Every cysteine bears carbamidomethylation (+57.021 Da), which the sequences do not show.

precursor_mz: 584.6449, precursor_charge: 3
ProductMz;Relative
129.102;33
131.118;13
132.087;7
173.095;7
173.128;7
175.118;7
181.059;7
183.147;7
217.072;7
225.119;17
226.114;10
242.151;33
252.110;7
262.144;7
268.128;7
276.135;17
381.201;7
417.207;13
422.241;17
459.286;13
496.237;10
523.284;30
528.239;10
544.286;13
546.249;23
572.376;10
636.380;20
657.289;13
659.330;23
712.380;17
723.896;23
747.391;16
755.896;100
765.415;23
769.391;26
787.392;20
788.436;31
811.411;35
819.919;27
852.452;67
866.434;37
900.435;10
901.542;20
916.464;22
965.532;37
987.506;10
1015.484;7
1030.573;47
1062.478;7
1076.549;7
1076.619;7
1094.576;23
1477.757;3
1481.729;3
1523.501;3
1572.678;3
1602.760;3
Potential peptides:
1. LQSSNKEISELTM(ox)KK (confident)
Formula: C73H130N20O27S; Monoisotopic mass: 1750.9135 Da; Mass error: -0.4 ppm; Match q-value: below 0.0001
Interpreted peaks:
ion	m/z
y1-H2O	129.102
b2	242.151
internal-M(ox)K	276.135
internal-SSNK	417.207
y3	422.241
y4	523.284
y5-CH4SO	572.376
y5	636.380
y12++	712.380
y13-CH4SO++	723.896
y13++	755.896
y6	765.415
b7-H2O	769.391
b7	787.392
y14-NH3++	811.411
y14++	819.919
y7	852.452
y8	965.532
b9	987.506
y9-CH4SO	1030.573
y9-H2O	1076.549
y9	1094.576

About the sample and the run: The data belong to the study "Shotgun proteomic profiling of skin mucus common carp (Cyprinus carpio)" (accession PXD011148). Sample organism: Cyprinus carpio. The sample was digested using trypsin. Run on TripleTOF 5600.